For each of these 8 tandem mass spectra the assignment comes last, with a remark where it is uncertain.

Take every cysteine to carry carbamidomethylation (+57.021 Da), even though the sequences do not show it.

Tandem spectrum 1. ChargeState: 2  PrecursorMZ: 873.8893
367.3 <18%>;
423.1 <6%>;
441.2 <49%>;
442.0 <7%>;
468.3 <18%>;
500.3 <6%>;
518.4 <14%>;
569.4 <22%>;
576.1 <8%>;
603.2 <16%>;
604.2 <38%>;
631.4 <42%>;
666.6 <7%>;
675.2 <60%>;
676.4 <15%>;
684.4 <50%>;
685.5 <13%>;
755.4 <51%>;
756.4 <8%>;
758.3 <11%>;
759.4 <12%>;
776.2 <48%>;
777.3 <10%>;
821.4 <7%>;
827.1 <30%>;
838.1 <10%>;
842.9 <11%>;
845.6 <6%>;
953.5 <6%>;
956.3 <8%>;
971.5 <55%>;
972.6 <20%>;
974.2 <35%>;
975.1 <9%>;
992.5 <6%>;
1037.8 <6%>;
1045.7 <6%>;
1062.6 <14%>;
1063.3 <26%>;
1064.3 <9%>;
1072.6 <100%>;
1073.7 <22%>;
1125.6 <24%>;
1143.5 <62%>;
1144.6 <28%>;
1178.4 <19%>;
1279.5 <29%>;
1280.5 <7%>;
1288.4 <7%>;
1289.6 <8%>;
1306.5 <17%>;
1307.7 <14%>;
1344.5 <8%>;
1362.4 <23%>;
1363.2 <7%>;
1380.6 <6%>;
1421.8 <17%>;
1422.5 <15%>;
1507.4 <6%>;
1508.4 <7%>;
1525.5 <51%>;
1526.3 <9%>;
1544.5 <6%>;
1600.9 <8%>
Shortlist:
#1 [Delta:H(2)C(2)]-ADIDYATSEADTTYGK (90%)
Modified residues: an acetaldehyde adduct on the N-terminus
Error: +0.5 ppm
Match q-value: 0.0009
Precursor neutral mass: 1745.764 Da
Identified fragments: y10 (1072.6) | y11 (1143.5) | b6 (675.2) | y9 (971.5) | y7 (755.4) | y6 (684.4) | b4 (441.2) | b7 (776.2) | b5 (604.2) | b12 (1279.5) | y11 iso1 (1144.6) | b10 (1063.3) | y10 iso1 (1073.7) | y5 (569.4) | y9 iso1 (972.6) | b11 (1178.4) | y3 (367.3) | y4 (468.3) | y12 (1306.5) | y13 (1421.8) | b6 iso1 (676.4) | y12 iso1 (1307.7) | y6 iso1 (685.5) | b7-H2O (758.3) | b7 iso1 (777.3) | b10 iso1 (1064.3) | a5 (576.1) | b15 (1600.9) | y12-NH3 (1289.6) | y7 iso1 (756.4) | b12 iso1 (1280.5) | y12-H2O (1288.4) | b4 iso1 (442.0) | b8-H2O (845.6) | b13 (1380.6) | y9-H2O (953.5) | b4-H2O (423.1) | b9 (992.5)

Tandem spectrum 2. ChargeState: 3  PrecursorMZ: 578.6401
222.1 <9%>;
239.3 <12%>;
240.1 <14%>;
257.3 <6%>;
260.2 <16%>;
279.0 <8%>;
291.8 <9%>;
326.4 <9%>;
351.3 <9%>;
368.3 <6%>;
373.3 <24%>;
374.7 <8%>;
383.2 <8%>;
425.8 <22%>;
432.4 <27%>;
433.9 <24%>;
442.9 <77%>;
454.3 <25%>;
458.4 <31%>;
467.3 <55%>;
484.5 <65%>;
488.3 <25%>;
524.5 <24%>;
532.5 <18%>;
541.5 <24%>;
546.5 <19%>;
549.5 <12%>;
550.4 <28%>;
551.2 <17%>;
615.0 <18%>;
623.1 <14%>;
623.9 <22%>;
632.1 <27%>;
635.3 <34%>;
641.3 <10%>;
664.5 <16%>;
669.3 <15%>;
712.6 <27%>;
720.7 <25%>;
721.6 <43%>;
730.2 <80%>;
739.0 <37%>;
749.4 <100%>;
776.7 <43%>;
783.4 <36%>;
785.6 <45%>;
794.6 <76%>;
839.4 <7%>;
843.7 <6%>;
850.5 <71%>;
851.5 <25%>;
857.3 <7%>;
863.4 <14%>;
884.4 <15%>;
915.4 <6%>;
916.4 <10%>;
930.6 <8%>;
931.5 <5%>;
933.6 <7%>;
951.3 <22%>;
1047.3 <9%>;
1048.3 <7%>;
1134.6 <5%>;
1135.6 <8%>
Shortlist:
#1 KQPVQ[Deamidated]SNTTNFDILK (55%)
#2 KQ[Deamidated]PVQSNTTNFDILK (30%)
#3 KQPVQSN[Deamidated]TTNFDILK (5%)
Too few site-determining ions to place the modification firmly.
Precursor neutral mass: 1732.898 Da
Identified fragments under the best match: y6 (749.4) | b8^2+ (442.9) | b14^2+ (794.6) | y7 (850.5) | b14-H2O^2+ (785.6) | b7 (783.4) | y5 (635.3) | b10^2+ (550.4) | y7 iso1 (851.5) | y4 (488.3) | b8-H2O^2+ (433.9) | y3 (373.3) | y7^2+ (425.8) | b11^2+ (623.9) | b11-H2O^2+ (615.0) | y2 (260.2) | b8 (884.4) | b6 (669.3) | b2-NH3 (240.1) | y11^2+ (641.3) | b5^2+ (291.8) | y10-NH3 (1135.6) | b7-H2O^2+ (383.2) | y8-H2O (933.6) | b2 (257.3) | y10-H2O (1134.6)

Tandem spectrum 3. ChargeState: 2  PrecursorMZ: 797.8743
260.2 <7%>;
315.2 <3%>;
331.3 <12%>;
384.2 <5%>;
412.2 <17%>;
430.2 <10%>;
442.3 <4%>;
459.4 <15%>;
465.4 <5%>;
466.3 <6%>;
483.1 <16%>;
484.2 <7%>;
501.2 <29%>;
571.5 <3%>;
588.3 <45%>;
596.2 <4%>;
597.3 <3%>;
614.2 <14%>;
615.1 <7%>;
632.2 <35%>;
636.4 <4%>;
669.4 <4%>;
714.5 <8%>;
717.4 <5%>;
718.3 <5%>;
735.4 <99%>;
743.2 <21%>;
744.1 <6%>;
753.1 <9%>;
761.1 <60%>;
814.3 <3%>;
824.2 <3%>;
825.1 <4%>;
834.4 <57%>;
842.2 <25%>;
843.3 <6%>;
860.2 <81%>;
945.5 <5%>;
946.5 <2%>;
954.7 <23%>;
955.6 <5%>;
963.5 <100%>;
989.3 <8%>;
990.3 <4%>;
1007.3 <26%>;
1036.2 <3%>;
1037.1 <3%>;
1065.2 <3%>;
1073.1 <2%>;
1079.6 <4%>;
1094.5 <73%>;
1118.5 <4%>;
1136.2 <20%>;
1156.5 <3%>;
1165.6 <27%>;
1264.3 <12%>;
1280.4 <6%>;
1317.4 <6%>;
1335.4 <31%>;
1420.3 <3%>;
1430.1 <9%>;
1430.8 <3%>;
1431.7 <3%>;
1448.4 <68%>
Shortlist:
#1 [Acetyl]-TGNDAMEVFEQALK (85%)
#2 something else (15%)
Modified residues: acetylation on the N-terminus
Error: -0.3 ppm
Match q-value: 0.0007
Precursor neutral mass: 1593.734 Da
Identified fragments: y8 (963.5) | y6 (735.4) | b8 (860.2) | y9 (1094.5) | b13 (1448.4) | b7 (761.1) | y7 (834.4) | y5 (588.3) | b6 (632.2) | b12 (1335.4) | b5 (501.2) | y10 (1165.6) | b9 (1007.3) | b8-H2O (842.2) | b7-H2O (743.2) | b10 (1136.2) | b4-H2O (412.2) | b5-H2O (483.1) | y4 (459.4) | b6-H2O (614.2) | b11 (1264.3) | y3 (331.3) | b4 (430.2) | b9-H2O (989.3) | y2 (260.2) | b12-H2O (1317.4) | y6-NH3 (718.3) | y8-H2O (945.5) | b10-H2O (1118.5) | y4-NH3 (442.3) | b13-H2O (1430.8) | b3 (315.2)

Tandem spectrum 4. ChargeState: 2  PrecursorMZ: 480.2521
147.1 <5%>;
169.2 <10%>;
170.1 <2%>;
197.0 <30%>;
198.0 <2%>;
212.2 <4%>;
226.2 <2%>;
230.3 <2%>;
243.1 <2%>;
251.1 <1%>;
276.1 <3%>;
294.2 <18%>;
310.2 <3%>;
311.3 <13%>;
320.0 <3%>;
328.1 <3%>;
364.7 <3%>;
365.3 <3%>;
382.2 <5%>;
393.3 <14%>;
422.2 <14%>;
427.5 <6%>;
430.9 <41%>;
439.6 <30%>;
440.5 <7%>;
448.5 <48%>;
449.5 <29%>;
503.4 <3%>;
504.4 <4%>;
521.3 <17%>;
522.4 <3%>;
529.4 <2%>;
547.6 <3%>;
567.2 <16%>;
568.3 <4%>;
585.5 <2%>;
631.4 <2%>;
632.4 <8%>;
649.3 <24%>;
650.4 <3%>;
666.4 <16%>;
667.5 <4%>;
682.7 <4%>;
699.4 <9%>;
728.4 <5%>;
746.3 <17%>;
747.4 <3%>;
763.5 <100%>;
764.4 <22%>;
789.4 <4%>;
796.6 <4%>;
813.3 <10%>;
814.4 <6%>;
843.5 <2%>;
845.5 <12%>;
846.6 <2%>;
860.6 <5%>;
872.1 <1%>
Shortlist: unknown
Precursor neutral mass: 958.490 Da

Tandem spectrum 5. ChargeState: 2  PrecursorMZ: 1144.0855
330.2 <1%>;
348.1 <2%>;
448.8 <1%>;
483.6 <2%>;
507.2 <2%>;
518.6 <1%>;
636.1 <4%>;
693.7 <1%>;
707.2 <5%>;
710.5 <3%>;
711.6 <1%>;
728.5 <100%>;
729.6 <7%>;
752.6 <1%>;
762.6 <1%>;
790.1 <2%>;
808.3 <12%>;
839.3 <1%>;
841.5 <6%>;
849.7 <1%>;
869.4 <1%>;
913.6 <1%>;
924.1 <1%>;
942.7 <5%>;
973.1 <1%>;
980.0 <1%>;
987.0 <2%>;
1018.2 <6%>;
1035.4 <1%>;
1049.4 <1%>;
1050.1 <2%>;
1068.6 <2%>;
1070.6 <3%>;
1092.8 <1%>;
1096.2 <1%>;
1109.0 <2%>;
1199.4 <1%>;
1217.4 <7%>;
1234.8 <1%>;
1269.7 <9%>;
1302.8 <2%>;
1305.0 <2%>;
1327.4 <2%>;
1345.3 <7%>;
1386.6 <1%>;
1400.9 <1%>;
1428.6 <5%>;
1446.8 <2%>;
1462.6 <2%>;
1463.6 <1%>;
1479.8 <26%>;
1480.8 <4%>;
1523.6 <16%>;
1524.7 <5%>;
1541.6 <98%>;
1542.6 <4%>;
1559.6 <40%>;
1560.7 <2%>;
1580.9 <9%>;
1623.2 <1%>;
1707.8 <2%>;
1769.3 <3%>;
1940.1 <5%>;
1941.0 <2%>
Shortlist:
#1 [Acetyl]-MGFEEATPIQAQTIPLGLSNK (85%)
#2 something else (15%)
Modified residues: acetylation on the N-terminus
Error: -0.1 ppm
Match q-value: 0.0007
Precursor neutral mass: 2286.156 Da
Identified fragments: y7 (728.5) | b14-H2O (1541.6) | b14 (1559.6) | y14 (1479.8) | b7 (808.3) | y15 (1580.9) | y12 (1269.7) | b11 (1217.4) | y7 iso1 (729.6) | y8 (841.5) | b13-H2O (1428.6) | b18 (1940.1) | y9 (942.7) | b6 (707.2) | b5 (636.1) | b14-H2O iso1 (1542.6) | y14 iso1 (1480.8) | y10 (1070.6) | b14 iso1 (1560.7) | b18 iso1 (1941.0) | b13 (1446.8) | y3 (348.1)

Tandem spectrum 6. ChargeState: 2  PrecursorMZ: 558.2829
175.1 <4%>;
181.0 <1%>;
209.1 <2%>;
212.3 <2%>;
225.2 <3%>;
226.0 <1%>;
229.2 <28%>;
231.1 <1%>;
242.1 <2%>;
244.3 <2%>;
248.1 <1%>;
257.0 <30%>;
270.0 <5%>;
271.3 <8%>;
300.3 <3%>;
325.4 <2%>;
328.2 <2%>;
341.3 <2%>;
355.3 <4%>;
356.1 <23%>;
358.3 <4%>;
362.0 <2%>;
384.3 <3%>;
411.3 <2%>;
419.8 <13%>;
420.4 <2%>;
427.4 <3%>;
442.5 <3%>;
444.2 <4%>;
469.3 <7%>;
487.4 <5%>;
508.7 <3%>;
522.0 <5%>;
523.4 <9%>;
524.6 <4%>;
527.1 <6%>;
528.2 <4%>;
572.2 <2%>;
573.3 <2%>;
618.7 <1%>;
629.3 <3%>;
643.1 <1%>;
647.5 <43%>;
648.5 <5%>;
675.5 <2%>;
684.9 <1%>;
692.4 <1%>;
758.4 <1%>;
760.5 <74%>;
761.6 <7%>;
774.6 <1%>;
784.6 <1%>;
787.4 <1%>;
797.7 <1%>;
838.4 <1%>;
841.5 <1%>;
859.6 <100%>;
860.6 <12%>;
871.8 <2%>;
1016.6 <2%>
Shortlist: unknown
Precursor neutral mass: 1114.551 Da

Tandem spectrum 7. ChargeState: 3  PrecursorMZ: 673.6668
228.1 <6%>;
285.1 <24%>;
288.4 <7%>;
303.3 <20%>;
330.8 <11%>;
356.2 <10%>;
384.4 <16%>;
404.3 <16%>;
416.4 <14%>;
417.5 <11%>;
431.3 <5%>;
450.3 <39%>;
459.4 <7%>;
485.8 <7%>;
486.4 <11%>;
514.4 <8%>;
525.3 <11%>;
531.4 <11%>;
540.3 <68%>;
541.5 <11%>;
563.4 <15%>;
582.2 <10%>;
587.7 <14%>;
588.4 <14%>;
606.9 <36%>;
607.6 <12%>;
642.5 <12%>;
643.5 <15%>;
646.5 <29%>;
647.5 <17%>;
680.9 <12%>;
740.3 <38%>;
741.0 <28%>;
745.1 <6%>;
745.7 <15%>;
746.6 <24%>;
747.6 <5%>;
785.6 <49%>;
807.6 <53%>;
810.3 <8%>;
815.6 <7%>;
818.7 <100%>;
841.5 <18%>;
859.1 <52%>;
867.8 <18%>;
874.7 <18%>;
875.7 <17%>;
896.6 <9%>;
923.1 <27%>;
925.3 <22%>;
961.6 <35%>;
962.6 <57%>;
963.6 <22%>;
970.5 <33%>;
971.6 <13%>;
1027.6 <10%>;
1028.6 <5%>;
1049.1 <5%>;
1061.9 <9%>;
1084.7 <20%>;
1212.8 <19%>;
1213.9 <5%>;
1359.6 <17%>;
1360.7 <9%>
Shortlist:
#1 [Delta:H(2)C(2)]-SGGGVRPGFEGGQM[Oxidation]PLFQR (90%)
Modified residues: an acetaldehyde adduct on the N-terminus and oxidation on M14
Error: -0.3 ppm
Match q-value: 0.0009
Precursor neutral mass: 2017.979 Da
Identified fragments: y14^2+ (818.7) | b6 (540.3) | y6 (807.6) | b17^2+ (859.1) | b16^2+ (785.6) | y3 (450.3) | y13^2+ (740.3) | b13^2+ (606.9) | b10 (970.5) | b18^2+ (923.1) | b4 (285.1) | y17^2+ (925.3) | b12 (1084.7) | y2 (303.3) | b13 (1212.8) | b9 (841.5) | b14 (1359.6) | y6^2+ (404.3) | b5 (384.4) | y4 (563.4) | b10 iso1 (971.6) | y5-H2O (642.5) | y5^2+ (330.8) | y9^2+ (525.3) | b6 iso1 (541.5) | b11 (1027.6) | y16^2+ (896.6) | b14 iso1 (1360.7) | b11^2+ (514.4) | b10^2+ (485.8) | b3 (228.1) | b13 iso1 (1213.9) | b11 iso1 (1028.6)

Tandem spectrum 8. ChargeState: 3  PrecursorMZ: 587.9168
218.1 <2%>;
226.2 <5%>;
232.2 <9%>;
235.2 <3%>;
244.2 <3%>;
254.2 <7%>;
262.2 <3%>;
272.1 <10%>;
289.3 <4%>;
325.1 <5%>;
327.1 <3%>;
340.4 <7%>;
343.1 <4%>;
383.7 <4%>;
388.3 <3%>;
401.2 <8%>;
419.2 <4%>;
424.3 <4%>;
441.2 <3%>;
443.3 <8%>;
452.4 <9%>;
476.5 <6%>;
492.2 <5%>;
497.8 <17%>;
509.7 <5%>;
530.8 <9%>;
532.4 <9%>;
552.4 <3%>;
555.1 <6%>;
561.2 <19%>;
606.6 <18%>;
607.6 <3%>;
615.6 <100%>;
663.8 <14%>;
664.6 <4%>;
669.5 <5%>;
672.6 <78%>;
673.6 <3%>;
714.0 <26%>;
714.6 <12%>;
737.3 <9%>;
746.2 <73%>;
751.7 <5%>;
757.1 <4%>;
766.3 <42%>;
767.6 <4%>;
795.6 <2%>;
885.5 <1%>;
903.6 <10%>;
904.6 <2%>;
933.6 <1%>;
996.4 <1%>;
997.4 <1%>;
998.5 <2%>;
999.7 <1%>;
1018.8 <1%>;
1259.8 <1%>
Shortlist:
#1 [Formyl]-GSVM[Oxidation]NPNDHPHGGGEGR (85%)
#2 something else (15%)
Modified residues: formylation on the N-terminus and oxidation on M4
Error: +0.0 ppm
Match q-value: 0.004
Precursor neutral mass: 1760.729 Da
Identified fragments: y12^2+ (615.6) | y13^2+ (672.6) | y14^2+ (746.2) | b15^2+ or y8 (766.3) | y14^3+ (497.8) | b3 (272.1) | y9 (903.6) | y9^2+ (452.4) | y6 (532.4) | y2 (232.2) | y15^3+ (530.8) | b4-H2O or y4-NH3 (401.2) | b3-H2O (254.2) | y10^3+ (340.4) | y10^2+ (509.7) | y7 (669.5) | y8^2+ (383.7) | b4 (419.2) | a3 (244.2) | y9 iso1 (904.6) | b9 (996.4) | b9 iso1 (997.4)

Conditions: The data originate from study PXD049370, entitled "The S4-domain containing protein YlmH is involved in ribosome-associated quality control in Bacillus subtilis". The sample originates from Bacillus subtilis subsp. subtilis str. 168. Peptides were produced with trypsin as the protease. Acquisition was done on Q Exactive Plus. The fragment scans are low resolution (about ±0.5 m/z).